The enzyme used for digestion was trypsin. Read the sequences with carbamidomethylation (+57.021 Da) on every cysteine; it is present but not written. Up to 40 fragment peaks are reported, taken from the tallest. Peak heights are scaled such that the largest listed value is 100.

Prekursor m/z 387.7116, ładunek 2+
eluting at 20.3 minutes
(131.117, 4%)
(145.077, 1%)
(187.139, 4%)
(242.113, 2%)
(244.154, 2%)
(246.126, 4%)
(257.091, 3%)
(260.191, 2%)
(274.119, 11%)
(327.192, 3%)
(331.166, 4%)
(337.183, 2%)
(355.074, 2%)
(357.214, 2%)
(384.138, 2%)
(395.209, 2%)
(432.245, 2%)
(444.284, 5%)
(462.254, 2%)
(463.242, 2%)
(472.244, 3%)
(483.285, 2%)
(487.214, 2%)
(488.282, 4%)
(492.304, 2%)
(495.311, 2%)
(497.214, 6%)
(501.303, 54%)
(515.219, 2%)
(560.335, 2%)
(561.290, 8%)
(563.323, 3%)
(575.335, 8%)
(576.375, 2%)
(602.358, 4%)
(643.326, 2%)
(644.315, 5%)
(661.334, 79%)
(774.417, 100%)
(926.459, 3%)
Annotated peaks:
- internal GPS, 242.113
- a2, 246.126
- y2, 260.191
- b2, 274.119
- y6^2, 331.166
- y4, 444.284
- y5-H2O, 483.285
- b5-H2O, 497.214
- y5, 501.303
- b5, 515.219
- y6-H2O, 643.326
- y6-NH3, 644.315
- y6, 661.334
- precursor, 774.417
Assignment: ICGPSLK, 99%
Theoretical neutral mass: 773.4106 Da | Precursor mass error: -2.5 ppm | Bond coverage: 4 of 6 | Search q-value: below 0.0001 | Neutral mass: 773.409 Da | Order not shown by the fragments: P4-S5, L6-K7